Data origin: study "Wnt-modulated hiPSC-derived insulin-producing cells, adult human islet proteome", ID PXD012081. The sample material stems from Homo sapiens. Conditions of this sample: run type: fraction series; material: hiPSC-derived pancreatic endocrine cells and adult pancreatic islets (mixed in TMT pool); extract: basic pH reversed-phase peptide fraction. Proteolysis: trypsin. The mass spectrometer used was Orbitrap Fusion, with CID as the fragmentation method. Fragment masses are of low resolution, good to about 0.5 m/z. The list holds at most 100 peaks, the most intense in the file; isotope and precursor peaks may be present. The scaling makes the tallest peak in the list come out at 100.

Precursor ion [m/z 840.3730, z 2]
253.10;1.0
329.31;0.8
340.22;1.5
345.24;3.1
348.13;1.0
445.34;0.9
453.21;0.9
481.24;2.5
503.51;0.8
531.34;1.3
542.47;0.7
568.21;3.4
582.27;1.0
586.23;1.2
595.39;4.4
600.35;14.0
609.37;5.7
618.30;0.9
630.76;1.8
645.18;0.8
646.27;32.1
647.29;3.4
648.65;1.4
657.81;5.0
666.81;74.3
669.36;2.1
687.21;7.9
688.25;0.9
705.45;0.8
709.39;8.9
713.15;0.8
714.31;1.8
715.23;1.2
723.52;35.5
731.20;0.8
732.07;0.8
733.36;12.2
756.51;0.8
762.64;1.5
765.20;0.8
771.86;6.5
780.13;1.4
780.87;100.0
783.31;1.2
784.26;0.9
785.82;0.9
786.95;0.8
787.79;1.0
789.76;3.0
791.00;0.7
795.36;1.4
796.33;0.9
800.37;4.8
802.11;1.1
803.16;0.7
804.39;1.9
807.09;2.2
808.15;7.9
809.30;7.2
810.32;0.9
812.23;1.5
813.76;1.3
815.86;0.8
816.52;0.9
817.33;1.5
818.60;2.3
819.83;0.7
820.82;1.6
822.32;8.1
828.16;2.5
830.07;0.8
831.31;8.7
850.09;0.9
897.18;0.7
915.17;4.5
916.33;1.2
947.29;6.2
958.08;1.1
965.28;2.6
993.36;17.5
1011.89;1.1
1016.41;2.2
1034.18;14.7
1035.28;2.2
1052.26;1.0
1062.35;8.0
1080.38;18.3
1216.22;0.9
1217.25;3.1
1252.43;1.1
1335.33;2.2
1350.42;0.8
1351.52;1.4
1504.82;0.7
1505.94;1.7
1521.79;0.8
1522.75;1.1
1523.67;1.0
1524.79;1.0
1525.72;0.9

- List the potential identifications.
  [TMT6plex]-DWDSPYSHDLDT (99%)

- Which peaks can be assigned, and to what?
  345.24: b1+; 600.35: y5+ or b8-H2O++; 609.37: b8++; 646.27: b3+; 647.29: b3+ 13C; 666.81: b9++; 687.21: y6+; 688.25: y6+ 13C; 723.52: b10++; 733.36: b4+; 780.87: b11++; 831.31: p-H2O++; 947.29: y8+; 993.36: b6+; 1016.41: y9-H2O+; 1034.18: y9+; 1035.28: y9+ 13C; 1062.35: b7-H2O+; 1080.38: b7+; 1335.33: y11+

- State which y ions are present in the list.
  y6, y8, y9 and y11.